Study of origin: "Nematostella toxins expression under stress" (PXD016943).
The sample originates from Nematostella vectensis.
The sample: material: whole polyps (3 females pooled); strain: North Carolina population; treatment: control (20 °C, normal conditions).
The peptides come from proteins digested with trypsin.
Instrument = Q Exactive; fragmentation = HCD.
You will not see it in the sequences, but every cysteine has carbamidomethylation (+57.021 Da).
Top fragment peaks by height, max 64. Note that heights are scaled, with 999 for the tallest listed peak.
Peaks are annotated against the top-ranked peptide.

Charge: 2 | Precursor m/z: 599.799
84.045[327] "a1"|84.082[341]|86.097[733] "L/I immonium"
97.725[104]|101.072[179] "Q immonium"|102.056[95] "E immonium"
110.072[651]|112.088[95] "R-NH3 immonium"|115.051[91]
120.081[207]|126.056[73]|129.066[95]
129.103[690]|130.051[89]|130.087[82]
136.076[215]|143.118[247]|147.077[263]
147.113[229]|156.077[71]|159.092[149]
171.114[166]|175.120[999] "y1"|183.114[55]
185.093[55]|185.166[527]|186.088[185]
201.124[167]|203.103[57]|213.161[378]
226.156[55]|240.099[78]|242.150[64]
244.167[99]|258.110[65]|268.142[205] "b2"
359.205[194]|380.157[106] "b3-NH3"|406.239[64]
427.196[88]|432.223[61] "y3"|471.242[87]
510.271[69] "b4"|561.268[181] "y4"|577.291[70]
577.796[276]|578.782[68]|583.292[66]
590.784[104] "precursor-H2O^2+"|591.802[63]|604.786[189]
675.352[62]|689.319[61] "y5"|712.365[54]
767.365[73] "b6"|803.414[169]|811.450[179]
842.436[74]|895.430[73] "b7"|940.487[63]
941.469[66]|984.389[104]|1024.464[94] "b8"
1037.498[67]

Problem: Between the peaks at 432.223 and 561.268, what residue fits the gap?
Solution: The two peaks differ by 129.045; this matches glutamate (E), residue mass 129.043.

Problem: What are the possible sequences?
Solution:
- (-17.03)-QRELQEQER	99%

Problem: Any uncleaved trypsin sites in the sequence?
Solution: Missed cleavage count: 1; located after R2.

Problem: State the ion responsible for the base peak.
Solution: Ion: y1. m/z: 175.120. Corresponds to the last residue (R), charge 1+.